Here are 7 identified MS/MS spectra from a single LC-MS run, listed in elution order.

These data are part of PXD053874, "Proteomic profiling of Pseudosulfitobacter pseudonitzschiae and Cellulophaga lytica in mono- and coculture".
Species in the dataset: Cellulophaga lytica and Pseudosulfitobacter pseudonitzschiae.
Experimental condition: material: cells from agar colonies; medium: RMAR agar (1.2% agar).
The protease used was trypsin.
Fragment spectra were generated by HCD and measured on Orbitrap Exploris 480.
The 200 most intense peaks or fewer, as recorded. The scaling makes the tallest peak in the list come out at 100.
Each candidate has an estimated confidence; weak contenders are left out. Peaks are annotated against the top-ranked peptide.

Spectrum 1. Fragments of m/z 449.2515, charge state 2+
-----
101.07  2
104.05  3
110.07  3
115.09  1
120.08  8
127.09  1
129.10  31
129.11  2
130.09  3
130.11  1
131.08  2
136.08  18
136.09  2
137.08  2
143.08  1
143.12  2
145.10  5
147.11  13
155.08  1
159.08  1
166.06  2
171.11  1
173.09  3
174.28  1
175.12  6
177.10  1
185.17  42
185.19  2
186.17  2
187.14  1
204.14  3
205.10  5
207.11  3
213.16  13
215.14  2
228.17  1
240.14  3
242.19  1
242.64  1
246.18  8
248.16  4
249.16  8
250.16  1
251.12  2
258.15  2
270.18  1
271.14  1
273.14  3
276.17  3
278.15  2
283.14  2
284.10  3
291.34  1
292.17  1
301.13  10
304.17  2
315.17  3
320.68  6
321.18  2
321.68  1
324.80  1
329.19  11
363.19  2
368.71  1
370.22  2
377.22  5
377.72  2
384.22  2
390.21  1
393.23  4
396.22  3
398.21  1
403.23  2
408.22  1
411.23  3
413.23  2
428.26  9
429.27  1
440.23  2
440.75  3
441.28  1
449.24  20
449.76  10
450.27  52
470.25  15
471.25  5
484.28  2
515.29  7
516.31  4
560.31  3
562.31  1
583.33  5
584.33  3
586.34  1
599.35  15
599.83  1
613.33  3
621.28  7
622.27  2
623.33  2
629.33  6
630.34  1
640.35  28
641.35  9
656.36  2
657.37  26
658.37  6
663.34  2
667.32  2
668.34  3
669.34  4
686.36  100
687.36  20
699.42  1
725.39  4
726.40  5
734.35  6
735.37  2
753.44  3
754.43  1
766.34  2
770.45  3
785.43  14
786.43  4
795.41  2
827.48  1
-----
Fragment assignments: 110.07 immonium H | 129.11 immonium R | 175.12 y1 | 240.14 b3-H2O | 258.15 b3 | 276.17 y2 | 292.17 y5²⁺ | 315.17 b4 | 320.68 y6²⁺ | 321.18 y6²⁺ isotope | 321.68 y6²⁺ 2nd isotope | 368.71 y7-NH3²⁺ | 377.22 y7²⁺ | 377.72 y7²⁺ isotope | 413.23 y3 | 470.25 y4 | 471.25 y4 isotope | 583.33 y5 | 584.33 y5 isotope | 623.33 y6-NH3 | 640.35 y6 | 641.35 y6 isotope | 753.44 y7 | 754.43 y7 isotope
Suggested sequence: GSIGIGHTR - 0.99
Molecular formula: C37H64N14O12; Precursor mass error: +6.3 ppm
Another precursor seems to contribute: LVGNSPGVR (2+), giving 213.16 b2 | 270.18 b3 | 384.22 b4 | 428.26 y4 | 515.29 y5 | 686.36 y7 | 785.43 y8

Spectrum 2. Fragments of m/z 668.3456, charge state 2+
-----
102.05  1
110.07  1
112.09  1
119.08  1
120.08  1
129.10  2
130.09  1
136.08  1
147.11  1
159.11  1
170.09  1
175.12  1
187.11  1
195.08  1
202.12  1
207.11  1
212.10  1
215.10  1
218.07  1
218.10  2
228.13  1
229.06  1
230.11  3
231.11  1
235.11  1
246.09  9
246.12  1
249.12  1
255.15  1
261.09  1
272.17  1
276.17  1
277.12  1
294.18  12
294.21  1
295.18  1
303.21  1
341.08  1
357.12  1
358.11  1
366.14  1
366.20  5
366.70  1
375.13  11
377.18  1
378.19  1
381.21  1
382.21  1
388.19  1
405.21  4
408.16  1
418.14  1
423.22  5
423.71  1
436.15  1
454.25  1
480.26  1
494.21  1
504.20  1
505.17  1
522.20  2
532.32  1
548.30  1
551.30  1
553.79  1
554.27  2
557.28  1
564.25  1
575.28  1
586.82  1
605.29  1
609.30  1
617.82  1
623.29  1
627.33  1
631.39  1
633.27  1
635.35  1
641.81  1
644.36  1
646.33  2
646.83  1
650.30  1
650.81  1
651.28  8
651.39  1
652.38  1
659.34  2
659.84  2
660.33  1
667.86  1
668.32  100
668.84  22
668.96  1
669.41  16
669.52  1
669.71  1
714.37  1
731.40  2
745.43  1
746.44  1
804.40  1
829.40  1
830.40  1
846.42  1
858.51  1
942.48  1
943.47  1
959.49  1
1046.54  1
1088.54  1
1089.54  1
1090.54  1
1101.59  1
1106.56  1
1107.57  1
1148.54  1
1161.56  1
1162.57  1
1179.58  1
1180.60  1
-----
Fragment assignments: 112.09 immonium R-NH3 | 120.08 immonium F | 175.12 y1 | 202.12 a2 | 212.10 b2-H2O | 230.11 b2 | 366.20 y7²⁺ | 366.70 y7²⁺ isotope | 377.18 b3 | 378.19 b3 isotope | 423.71 y8²⁺ | 480.26 y9²⁺ | 553.79 y10²⁺ | 605.29 b5 | 609.30 y11-NH3²⁺ | 617.82 y11²⁺ | 627.33 y6-NH3 | 644.36 y6 | 659.34 prec-H2O²⁺ | 659.84 prec-H2O²⁺ isotope | 714.37 y7-NH3 | 731.40 y7 | 829.40 y8-NH3 | 830.40 y8-NH3 isotope | 846.42 y8 | 942.48 y9-NH3 | 943.47 y9-NH3 isotope | 959.49 y9 | 1088.54 y10-H2O | 1089.54 y10-NH3 | 1090.54 y10-NH3 isotope | 1106.56 y10 | 1107.57 y10 isotope | 1161.56 b11
Suggested sequence: TQFLDSNGAARR - 0.99
Molecular formula: C55H90N20O19; Precursor mass error: +5.6 ppm

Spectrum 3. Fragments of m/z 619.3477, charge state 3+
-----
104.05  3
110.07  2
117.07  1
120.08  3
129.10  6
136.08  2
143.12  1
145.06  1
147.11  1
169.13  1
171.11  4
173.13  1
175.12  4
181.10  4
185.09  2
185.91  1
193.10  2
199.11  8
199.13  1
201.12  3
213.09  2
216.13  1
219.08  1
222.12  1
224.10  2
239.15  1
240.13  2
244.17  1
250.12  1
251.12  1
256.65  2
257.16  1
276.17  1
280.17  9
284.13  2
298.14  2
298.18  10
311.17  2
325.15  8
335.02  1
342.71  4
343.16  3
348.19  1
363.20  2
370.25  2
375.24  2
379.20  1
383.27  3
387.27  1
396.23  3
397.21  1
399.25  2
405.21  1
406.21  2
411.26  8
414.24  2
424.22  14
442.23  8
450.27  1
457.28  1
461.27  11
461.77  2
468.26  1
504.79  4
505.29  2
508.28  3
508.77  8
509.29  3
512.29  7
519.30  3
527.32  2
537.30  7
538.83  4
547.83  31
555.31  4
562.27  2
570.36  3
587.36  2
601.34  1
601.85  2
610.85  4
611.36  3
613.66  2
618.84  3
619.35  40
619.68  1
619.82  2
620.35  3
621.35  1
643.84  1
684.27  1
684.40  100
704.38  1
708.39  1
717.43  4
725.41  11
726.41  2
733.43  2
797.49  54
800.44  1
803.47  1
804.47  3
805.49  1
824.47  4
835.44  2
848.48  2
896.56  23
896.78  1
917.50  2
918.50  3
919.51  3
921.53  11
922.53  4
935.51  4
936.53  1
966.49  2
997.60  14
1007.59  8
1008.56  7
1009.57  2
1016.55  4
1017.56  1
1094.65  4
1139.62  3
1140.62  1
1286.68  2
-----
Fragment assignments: 104.05 immonium M | 110.07 immonium H | 120.08 immonium F | 175.12 y1 | 239.15 b2-H2O | 240.13 b2-NH3 | 256.65 y4²⁺ | 257.16 b2 | 276.17 y2 | 363.20 y6²⁺ | 370.25 b3 | 375.24 y3 | 457.28 b4 | 461.27 y8²⁺ | 461.77 y8²⁺ isotope | 468.26 b8²⁺ | 504.79 y9²⁺ | 505.29 y9²⁺ isotope | 512.29 y4 | 570.36 b5 | 613.66 prec-NH3³⁺ | 643.84 y11²⁺ | 708.39 y6-NH3 | 717.43 b6 | 725.41 y6 | 726.41 y6 isotope | 800.44 y14²⁺ | 824.47 y7 | 848.48 b7 | 917.50 b8-H2O | 918.50 b8-H2O isotope | 919.51 b8-H2O 2nd isotope | 921.53 y8 | 922.53 y8 isotope | 935.51 b8 | 1008.56 y9 | 1009.57 y9 isotope | 1139.62 y10 | 1140.62 y10 isotope | 1286.68 y11
Suggested sequence: KQISIFMSPVNVHVTR - 0.99
Molecular formula: C83H138N24O22S; Precursor mass error: +4.0 ppm
Another precursor seems to contribute: GSPTVLPAEVIR (2+), giving 145.06 b2 | 343.16 b4 | 387.27 y3 | 442.23 b5 | 555.31 b6 | 587.36 y5 | 684.40 y6 | 797.49 y7 | 896.56 y8 | 997.60 y9

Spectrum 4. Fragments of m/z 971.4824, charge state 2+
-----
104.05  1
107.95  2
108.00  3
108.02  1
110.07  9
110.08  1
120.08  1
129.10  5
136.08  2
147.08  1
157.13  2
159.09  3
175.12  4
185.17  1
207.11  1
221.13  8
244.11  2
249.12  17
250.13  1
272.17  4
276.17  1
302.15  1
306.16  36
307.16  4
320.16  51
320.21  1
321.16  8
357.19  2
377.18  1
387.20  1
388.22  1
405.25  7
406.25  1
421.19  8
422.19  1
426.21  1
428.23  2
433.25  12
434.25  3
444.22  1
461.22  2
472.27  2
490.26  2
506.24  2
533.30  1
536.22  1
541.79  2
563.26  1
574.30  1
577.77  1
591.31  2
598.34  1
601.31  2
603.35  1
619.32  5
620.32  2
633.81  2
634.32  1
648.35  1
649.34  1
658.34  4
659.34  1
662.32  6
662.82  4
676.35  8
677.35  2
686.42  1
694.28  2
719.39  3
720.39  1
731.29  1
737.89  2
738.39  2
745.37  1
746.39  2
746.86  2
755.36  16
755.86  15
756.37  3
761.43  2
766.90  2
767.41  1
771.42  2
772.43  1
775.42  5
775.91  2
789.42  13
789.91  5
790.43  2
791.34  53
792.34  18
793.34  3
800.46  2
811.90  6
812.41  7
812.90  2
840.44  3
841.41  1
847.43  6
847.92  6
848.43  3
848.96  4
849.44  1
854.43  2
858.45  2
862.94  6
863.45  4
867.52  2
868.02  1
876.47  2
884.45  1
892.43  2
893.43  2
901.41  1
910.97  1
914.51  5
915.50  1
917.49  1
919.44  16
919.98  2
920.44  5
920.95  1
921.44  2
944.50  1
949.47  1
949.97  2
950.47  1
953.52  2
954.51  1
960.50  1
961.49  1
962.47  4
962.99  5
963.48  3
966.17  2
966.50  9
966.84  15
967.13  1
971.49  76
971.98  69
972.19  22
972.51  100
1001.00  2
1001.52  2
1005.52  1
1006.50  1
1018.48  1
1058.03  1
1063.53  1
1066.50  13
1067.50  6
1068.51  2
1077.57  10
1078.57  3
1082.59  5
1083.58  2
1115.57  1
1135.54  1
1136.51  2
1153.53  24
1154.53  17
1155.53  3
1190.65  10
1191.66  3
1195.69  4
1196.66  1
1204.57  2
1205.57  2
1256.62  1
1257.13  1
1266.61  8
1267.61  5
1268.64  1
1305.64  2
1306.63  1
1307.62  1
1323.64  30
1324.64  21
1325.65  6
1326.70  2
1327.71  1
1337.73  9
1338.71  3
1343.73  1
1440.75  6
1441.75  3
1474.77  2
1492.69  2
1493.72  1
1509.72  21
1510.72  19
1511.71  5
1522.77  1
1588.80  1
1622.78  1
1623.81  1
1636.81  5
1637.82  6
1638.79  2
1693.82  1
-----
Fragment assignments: 104.05 immonium M | 120.08 immonium F | 159.09 immonium W | 175.12 y1 | 221.13 a2 | 244.11 int WG | 249.12 b2 | 250.13 b2 isotope | 276.17 int FK | 302.15 b3-H2O | 306.16 y2 | 307.16 y2 isotope | 320.16 b3 | 321.16 b3 isotope | 357.19 int IWG | 405.25 a4 | 406.25 a4 isotope | 421.19 y3 | 422.19 y3 isotope | 428.23 int AIWG | 433.25 b4 | 434.25 b4 isotope | 444.22 int WGLS | 536.22 y4 | 601.31 b5-H2O | 619.32 b5 | 620.32 b5 isotope | 633.81 y11²⁺ | 634.32 y11²⁺ isotope | 648.35 a6 | 658.34 b6-H2O | 659.34 b6-H2O isotope | 662.32 y12²⁺ | 662.82 y12²⁺ isotope | 676.35 b6 | 677.35 b6 isotope | 694.28 y6 | 755.36 y13²⁺ | 755.86 y13²⁺ isotope | 756.37 y13²⁺ 2nd isotope | 771.42 b7-H2O | 791.34 y7 | 792.34 y7 isotope | 793.34 y7 2nd isotope | 811.90 y14²⁺ | 812.41 y14²⁺ isotope | 812.90 y14²⁺ 2nd isotope | 847.43 y15²⁺ | 847.92 y15²⁺ isotope | 848.43 y15²⁺ 2nd isotope | 858.45 b8-H2O | 876.47 b8 | 901.41 y8-H2O | 962.47 prec-H2O²⁺ | 971.49 prec²⁺ | 1005.52 b9-H2O | 1066.50 y9 | 1067.50 y9 isotope | 1068.51 y9 2nd isotope | 1136.51 y10-NH3 | 1153.53 y10 | 1154.53 y10 isotope | 1155.53 y10 2nd isotope | 1266.61 y11 | 1267.61 y11 isotope | 1323.64 y12 | 1324.64 y12 isotope | 1325.65 y12 2nd isotope | 1492.69 y13-NH3 | 1509.72 y13 | 1510.72 y13 isotope | 1511.71 y13 2nd isotope | 1636.81 b15 | 1693.82 y15
Suggested sequence: TFAIWGLSFKPGTDDMR - 0.99
Molecular formula: C89H132N22O25S; Precursor mass error: +2.5 ppm
Another precursor seems to contribute: VILRDENLELMNHFLYNNTLSIPR (3+), giving 272.17 y2 | 686.42 y6 | 800.46 y7 | 914.51 y8 | 1077.57 y9 | 1082.59 b9 | 1190.65 y10 | 1337.73 y11 | 1440.75 b12

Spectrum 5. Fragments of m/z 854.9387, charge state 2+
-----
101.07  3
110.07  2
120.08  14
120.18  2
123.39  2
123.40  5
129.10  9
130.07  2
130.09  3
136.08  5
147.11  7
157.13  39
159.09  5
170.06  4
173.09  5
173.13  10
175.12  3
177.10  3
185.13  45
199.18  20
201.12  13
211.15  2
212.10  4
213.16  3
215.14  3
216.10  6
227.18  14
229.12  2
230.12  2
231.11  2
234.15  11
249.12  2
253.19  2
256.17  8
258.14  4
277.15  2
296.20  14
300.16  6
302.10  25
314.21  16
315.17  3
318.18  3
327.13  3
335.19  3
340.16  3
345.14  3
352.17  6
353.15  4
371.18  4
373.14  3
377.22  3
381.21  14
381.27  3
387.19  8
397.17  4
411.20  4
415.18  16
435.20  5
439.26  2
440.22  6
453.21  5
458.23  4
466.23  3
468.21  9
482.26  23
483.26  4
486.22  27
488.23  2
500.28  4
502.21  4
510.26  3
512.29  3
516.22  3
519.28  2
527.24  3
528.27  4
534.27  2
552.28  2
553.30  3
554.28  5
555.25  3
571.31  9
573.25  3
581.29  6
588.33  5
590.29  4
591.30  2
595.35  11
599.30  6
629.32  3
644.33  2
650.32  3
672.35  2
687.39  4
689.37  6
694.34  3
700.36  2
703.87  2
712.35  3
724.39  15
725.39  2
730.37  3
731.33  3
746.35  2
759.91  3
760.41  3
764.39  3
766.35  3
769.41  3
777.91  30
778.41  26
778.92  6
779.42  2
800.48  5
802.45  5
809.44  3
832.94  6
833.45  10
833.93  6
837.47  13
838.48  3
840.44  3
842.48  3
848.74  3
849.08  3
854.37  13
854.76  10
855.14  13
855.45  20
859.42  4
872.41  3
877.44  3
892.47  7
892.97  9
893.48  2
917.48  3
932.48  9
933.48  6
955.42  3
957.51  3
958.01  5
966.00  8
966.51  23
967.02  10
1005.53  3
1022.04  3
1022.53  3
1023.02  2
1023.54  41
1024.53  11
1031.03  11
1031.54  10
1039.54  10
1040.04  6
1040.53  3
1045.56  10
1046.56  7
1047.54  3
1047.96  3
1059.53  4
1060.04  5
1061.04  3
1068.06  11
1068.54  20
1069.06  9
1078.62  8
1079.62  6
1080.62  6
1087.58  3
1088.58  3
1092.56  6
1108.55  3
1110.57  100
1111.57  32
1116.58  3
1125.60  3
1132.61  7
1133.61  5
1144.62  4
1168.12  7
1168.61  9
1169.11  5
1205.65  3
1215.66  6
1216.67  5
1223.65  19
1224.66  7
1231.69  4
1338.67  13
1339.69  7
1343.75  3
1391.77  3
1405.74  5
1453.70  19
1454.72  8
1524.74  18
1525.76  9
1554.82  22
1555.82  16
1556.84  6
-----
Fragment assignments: 120.08 immonium F | 129.10 y1-H2O | 130.09 y1-NH3 | 147.11 y1 | 157.13 a2 | 173.13 int IS-CO | 185.13 b2 | 201.12 int IS | 215.14 int LT | 229.12 int DI | 231.11 int TF-H2O | 234.15 y2 | 249.12 int TF | 256.17 b3 | 258.14 int ISG | 300.16 int LAD | 302.10 int ADD | 381.21 y3 | 415.18 int LADD | 458.23 a5 | 468.21 b5-H2O | 482.26 y4 | 483.26 y4 isotope | 486.22 b5 | 571.31 a6 | 581.29 b6-H2O | 595.35 y5 | 599.30 b6 | 724.39 y6 | 837.47 y7 | 966.51 y8 | 1005.53 y9-H2O | 1023.54 y9 | 1024.53 y9 isotope | 1092.56 y10-H2O | 1110.57 y10 | 1111.57 y10 isotope | 1205.65 y11-H2O | 1223.65 y11 | 1224.66 y11 isotope | 1338.67 y12 | 1339.69 y12 isotope | 1453.70 y13 | 1524.74 y14 | 1525.76 y14 isotope
Suggested sequence: ALADDISGEIELTFSK - 0.99
Molecular formula: C75H121N17O28; Precursor mass error: +3.6 ppm
Another precursor seems to contribute: LLSIGFFTQPNQAVIWRGPMASK (3+), giving 227.18 b2 | 314.21 b3 | 1045.56 y9 | 1144.62 y10 | 1215.66 y11 | 1554.82 y14

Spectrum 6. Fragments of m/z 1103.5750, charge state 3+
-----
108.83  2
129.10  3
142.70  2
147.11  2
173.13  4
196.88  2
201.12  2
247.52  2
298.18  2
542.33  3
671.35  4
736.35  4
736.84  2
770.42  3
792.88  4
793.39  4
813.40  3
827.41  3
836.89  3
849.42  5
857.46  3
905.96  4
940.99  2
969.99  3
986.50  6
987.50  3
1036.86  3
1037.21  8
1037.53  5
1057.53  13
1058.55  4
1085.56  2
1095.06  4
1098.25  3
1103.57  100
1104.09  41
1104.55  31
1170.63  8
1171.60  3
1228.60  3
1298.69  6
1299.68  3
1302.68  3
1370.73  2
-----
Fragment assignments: 129.10 y1-H2O | 147.11 y1 | 173.13 a2 | 201.12 b2 | 298.18 b3 | 671.35 y6 | 736.35 b13²⁺ | 770.42 y7 | 827.41 b15-H2O²⁺ | 857.46 y8 | 940.99 b17-NH3²⁺ | 986.50 y9 | 987.50 y9 isotope | 1057.53 y10 | 1103.57 prec³⁺ | 1170.63 y11 | 1298.69 y12
Suggested sequence: SIPVC[+71.0371]IEAENKTDEALLLQLAESVSNSVHK - 0.90

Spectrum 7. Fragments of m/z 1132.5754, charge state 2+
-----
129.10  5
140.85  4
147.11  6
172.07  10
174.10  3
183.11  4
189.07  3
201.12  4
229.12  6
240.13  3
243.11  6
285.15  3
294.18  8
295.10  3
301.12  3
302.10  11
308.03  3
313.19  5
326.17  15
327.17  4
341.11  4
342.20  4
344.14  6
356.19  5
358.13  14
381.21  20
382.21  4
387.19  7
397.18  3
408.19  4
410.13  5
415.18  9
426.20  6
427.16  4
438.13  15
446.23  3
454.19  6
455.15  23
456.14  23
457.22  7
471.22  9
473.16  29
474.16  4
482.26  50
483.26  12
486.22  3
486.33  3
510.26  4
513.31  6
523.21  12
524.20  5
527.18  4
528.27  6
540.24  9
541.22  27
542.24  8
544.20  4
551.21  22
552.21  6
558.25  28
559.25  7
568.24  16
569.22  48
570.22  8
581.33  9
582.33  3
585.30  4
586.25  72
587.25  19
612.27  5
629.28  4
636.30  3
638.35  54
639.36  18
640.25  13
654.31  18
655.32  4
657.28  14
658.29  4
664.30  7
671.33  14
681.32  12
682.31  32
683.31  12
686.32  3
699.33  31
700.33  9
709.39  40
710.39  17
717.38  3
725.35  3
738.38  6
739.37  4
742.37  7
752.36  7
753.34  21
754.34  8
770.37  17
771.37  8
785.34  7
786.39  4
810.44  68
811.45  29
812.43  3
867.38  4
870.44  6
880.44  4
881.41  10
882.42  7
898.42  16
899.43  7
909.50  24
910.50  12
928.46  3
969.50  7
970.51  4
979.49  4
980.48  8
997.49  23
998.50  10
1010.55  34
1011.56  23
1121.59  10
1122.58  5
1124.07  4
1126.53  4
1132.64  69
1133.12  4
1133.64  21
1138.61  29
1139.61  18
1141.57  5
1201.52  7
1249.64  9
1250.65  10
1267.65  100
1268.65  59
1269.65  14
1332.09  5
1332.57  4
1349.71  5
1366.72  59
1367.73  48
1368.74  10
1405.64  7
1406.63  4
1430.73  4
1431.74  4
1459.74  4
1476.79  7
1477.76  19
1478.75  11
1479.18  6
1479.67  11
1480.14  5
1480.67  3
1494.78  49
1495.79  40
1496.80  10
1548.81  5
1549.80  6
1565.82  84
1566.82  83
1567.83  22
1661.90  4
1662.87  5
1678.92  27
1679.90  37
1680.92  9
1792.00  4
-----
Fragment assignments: 129.10 y1-H2O | 147.11 y1 | 172.07 b2 | 183.11 int TV-H2O | 201.12 int TV | 229.12 int DI | 243.11 b3 | 294.18 y2 | 302.10 int ADD | 313.19 int IAQ | 341.11 b4-NH3 | 342.20 int DII | 344.14 int DDI | 358.13 b4 | 381.21 y3 | 382.21 y3 isotope | 415.18 int ADDI | 455.15 b5-H2O | 456.14 b5-NH3 | 473.16 b5 | 474.16 b5 isotope | 482.26 y4 | 483.26 y4 isotope | 558.25 a6 | 559.25 a6 isotope | 568.24 b6-H2O | 569.22 b6-NH3 | 570.22 b6-NH3 isotope | 581.33 y5 | 582.33 y5 isotope | 586.25 b6 | 587.25 b6 isotope | 638.35 y6 | 639.36 y6 isotope | 671.33 a7 | 681.32 b7-H2O | 682.31 b7-NH3 | 683.31 b7-NH3 isotope | 699.33 b7 | 700.33 b7 isotope | 709.39 y7 | 710.39 y7 isotope | 739.37 y14-NH3²⁺ | 742.37 a8 | 752.36 b8-H2O | 753.34 b8-NH3 | 754.34 b8-NH3 isotope | 770.37 b8 | 771.37 b8 isotope | 810.44 y8 | 811.45 y8 isotope | 881.41 b9-NH3 | 882.42 b9-NH3 isotope | 898.42 b9 | 899.43 b9 isotope | 909.50 y9 | 910.50 y9 isotope | 969.50 a10 | 970.51 a10 isotope | 979.49 b10-H2O | 980.48 b10-NH3 | 997.49 b10 | 998.50 b10 isotope | 1010.55 y10 | 1011.56 y10 isotope | 1121.59 y11-NH3 | 1124.07 prec-NH3²⁺ | 1126.53 b11 | 1138.61 y11 | 1139.61 y11 isotope | 1249.64 y12-H2O | 1250.65 y12-H2O isotope | 1267.65 y12 | 1268.65 y12 isotope | 1269.65 y12 2nd isotope | 1349.71 y13-NH3 | 1366.72 y13 | 1367.73 y13 isotope | 1368.74 y13 2nd isotope | 1476.79 y14-H2O | 1477.76 y14-NH3 | 1478.75 y14-NH3 isotope | 1494.78 y14 | 1495.79 y14 isotope | 1496.80 y14 2nd isotope | 1548.81 y15-NH3 | 1565.82 y15 | 1566.82 y15 isotope | 1567.83 y15 2nd isotope | 1678.92 y16 | 1792.00 y17
Suggested sequence: GNADDIIAQVEQTVTAGVTSFK - 0.99
Molecular formula: C97H158N26O36; Precursor mass error: +1.3 ppm